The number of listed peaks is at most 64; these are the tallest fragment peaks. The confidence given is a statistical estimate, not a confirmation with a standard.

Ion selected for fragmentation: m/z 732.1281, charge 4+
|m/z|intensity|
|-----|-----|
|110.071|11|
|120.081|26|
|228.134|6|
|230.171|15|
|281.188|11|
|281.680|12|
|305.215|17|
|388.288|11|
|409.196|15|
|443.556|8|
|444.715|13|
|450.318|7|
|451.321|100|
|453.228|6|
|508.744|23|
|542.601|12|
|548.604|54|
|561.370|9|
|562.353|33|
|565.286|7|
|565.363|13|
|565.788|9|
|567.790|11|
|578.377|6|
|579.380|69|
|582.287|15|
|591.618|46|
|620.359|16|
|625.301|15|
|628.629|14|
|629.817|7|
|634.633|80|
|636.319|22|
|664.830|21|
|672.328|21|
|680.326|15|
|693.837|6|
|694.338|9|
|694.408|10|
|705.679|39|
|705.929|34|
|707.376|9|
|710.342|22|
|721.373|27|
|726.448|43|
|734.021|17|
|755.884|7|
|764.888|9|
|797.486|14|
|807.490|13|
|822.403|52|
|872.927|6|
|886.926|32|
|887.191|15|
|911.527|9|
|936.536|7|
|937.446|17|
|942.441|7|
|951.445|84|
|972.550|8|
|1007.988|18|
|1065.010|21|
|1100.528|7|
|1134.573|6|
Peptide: (tmtpro)-LSDQDRDHGLSDEELNAFQK(tmtpro) (very strong)
PTMs: a TMTpro tag on the N-terminus and a TMTpro tag on K20
Theoretical neutral mass: 2924.4761 Da
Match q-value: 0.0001
Species: Mus musculus
Order not fixed by the main ion series: L1-D3, Q4-D7
Fragment matches: 451.321 [y1] | 579.380 [y2] | 726.448 [y3] | 797.486 [y4] | 911.527 [y5] | 620.359 [b3] | 1134.573 [b7] | 567.790 [b7^2] | 636.319 [b8^2] | 664.830 [b9^2] | 443.556 [b9^3] | 721.373 [b10^2] | 764.888 [b11^2] | 822.403 [b12^2] | 548.604 [b12^3] | 886.926 [b13^2] | 591.618 [b13^3] | 951.445 [b14^2] | 634.633 [b14^3] | 1007.988 [b15^2] | 672.328 [b15^3] | 1065.010 [b16^2] | 710.342 [b16^3] | 1100.528 [b17^2] | 734.021 [b17^3] | 561.370 [y2-H2O] | 562.353 [y2-NH3] | 281.680 [y2-NH3^2] | 755.884 [b11-H2O^2] | 942.441 [b14-H2O^2] | 228.134 [internal LN] | 409.196 [internal RDH] | 110.071 [imm. H] | 120.081 [imm. F] | 305.215 [tag ion]

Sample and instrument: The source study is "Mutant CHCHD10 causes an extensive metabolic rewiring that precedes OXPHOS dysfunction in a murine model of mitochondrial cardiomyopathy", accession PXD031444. Sample source (organism): Mus musculus. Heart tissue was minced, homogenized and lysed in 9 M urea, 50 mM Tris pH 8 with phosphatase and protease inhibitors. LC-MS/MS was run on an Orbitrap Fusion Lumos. The sample: material: heart. Protein digestion was performed with trypsin. Setup: Orbitrap Fusion Lumos, HCD.